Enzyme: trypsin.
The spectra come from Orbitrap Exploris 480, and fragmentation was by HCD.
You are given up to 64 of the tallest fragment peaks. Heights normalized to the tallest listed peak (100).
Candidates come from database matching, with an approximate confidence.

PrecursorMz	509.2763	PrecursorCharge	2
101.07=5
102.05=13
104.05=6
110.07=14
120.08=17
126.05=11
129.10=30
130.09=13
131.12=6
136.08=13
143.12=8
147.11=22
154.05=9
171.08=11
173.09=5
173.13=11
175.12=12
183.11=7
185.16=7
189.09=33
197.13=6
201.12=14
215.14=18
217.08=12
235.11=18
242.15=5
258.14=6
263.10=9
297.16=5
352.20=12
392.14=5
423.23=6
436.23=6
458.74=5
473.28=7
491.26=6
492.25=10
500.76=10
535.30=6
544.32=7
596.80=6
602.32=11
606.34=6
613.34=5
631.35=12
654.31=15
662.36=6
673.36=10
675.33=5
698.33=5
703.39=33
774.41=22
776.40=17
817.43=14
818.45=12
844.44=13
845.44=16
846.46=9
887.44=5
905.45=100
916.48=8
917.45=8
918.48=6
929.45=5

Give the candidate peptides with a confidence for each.
VTNPAVFNR (0.99)

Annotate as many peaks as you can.
120.08 Imm-F; 173.13 a2; 175.12 y1; 183.11 b2-H2O; 201.12 b2; 297.16 b3-H2O; 352.20 y6++; 436.23 y3; 500.76 prec-NH3++; 535.30 y4; 606.34 y5; 703.39 y6; 817.43 y7; 918.48 y8

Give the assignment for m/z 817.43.
The m/z 817.43 peak is y7, meaning the last 7 residues (NPAVFNR), charge 1+.

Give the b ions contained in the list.
b2.

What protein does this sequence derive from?
Transporter (EAJ06_18140, A0A415A2Y5, Bacteroides intestinalis), residues 197 to 205; number of other genes with the same peptide: 5.